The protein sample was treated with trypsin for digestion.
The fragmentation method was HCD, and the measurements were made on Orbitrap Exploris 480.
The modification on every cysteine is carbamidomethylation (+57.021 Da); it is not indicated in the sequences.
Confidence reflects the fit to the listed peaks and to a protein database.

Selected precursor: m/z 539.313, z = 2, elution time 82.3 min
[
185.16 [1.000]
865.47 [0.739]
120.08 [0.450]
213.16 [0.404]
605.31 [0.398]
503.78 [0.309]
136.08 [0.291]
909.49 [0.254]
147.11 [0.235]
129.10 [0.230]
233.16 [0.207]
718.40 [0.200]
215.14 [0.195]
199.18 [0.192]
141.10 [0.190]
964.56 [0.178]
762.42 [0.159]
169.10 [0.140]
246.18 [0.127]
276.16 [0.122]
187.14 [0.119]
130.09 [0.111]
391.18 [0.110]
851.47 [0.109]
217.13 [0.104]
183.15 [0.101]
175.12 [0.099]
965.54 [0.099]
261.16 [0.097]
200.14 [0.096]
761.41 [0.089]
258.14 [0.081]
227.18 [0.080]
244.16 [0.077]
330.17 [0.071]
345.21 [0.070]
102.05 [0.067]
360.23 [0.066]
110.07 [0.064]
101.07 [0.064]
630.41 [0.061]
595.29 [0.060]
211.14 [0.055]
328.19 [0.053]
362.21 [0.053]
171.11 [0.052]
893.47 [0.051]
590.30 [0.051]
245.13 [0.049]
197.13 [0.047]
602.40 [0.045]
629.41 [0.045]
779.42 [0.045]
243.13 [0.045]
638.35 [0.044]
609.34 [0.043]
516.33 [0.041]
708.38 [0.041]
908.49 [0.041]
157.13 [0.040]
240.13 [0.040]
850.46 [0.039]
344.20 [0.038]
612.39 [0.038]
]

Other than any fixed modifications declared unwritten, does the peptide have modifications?
No reportable modification.

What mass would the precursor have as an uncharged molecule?
1076.611 Da. Working: subtract the proton mass 1.00728 from the m/z, then multiply by 2.

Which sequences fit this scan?
LVFITLDEK (firm)

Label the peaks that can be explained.
  102.05 immonium E
  120.08 immonium F
  129.10 y1-H2O
  130.09 y1-NH3
  147.11 y1
  185.16 a2
  187.14 internal IT-CO
  197.13 internal IT-H2O
  213.16 b2
  215.14 internal IT
  233.16 internal FI-CO
  258.14 y2-H2O
  261.16 internal FI
  276.16 y2
  330.17 internal TLD
  344.20 internal FIT-H2O
  360.23 b3
  362.21 internal FIT
  391.18 y3
  605.31 y5
  718.40 y6
  865.47 y7

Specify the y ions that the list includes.
y1, y2, y3, y5, y6 and y7.

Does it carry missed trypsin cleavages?
Count: 0.

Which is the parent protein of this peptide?
DUF4494 domain-containing protein (DW712_22415, A0A3E4I5N9, Bacteroides intestinalis), residues 84 to 92; number of other genes with the same peptide: 1.